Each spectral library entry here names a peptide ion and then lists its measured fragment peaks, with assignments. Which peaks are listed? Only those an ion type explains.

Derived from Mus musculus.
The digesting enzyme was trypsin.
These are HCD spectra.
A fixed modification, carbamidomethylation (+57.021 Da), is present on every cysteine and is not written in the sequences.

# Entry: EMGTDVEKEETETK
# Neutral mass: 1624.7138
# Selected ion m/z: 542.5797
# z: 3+
m/e       Relative  ion
129.1019  625       y1-H2O+
147.1120  180       y1+
243.0815  219       b2-H2O+
248.1612  472       y2+
256.0937  292       internal GTD-H2O
274.1054  302       internal GTD
478.2541  243       y4+
604.2879  310       y10++
604.7916  322       y10++ isotope
607.2961  268       y5+
683.3270  1000      y12++
864.4398  438       y7+
$$$$
Match probability: 0.99

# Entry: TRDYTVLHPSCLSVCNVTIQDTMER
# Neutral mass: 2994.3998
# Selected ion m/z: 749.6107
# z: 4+
m/e       Relative  ion
133.0433  153       C(cam) immonium
175.1186  117       y1+
275.0805  102       internal CN
536.2533  250       b4+
651.2761  303       y5+
665.8170  181       b11++
722.3548  202       b12++
756.8697  554       b13-H2O++
762.3108  169       y6-NH3+
765.8715  209       b13++
766.3736  302       b13++ isotope
779.3339  801       y6+
806.4003  324       b14-H2O++
815.4108  314       b14++
849.4454  380       b7+
892.4268  525       y7+
895.4220  225       b15++
952.4479  360       b16++
986.5062  805       b8+
993.4705  1000      y8+
1043.9928 157       b18-NH3++
$$$$
Match probability: 0.99